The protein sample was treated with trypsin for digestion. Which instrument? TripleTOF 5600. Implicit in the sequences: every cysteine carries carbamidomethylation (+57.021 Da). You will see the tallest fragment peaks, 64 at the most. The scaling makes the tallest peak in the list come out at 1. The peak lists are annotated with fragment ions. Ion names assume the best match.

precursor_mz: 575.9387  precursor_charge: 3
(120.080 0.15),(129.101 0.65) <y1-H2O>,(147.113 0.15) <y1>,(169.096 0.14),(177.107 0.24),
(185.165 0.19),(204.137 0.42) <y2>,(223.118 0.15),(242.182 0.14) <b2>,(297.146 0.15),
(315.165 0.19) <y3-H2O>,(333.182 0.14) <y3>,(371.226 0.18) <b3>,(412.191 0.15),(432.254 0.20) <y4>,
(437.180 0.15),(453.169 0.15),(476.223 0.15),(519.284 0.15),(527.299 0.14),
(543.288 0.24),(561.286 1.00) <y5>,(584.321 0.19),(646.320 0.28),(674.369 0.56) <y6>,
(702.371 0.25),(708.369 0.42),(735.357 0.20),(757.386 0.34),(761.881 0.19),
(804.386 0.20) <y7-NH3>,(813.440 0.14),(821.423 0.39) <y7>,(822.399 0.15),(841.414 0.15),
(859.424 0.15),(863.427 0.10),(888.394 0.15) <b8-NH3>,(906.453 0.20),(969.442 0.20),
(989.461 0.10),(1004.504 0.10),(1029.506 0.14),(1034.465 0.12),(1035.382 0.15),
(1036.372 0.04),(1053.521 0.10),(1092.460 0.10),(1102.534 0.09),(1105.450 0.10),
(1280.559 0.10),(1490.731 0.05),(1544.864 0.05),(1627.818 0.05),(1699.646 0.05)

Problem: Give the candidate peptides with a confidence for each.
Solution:
  IKESENGM(+15.99)M(+15.99)IEVEGK, 0.99

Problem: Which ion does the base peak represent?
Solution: mz=561.286; ion=y5; description=the last 5 residues (EVEGK), charge 1+